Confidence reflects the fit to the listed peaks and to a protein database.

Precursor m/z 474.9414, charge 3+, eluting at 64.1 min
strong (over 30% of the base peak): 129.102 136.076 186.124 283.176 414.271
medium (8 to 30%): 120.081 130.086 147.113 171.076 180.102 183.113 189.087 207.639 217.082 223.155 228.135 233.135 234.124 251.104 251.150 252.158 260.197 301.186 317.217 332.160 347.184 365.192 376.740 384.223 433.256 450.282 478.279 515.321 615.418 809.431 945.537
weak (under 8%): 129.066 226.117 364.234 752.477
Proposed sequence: INLHPSFVTPGKL 98%
Mods: none
Molecular formula: C67H107N17O17
Theoretical neutral mass: 1421.8031 Da
Mass error: -0.5 ppm
Cleavages seen: 7 of 12
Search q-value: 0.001
Observed mass: 1421.802 Da
Cleavage: one end was not made by the enzyme
Peak assignments: 120.081 -> immonium F | 207.639 -> y4++ | 228.135 -> b2 | 260.197 -> y2 | 283.176 -> int(PGK) | 317.217 -> y3 | 332.160 -> int(PSF) | 365.192 -> int(NLH) | 384.223 -> int(TPGK) | 414.271 -> y4 | 450.282 -> a4 | 478.279 -> b4 | 515.321 -> y5 | 809.431 -> b7 | 945.537 -> y9

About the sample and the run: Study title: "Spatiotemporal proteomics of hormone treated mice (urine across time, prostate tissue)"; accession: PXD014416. Sample from Mus musculus. Conditions of this sample: material: urine; treatment: untreated (before hormone pellet); time: 0 weeks. The protease used was trypsin. The spectra come from Q Exactive, and fragmentation was by HCD.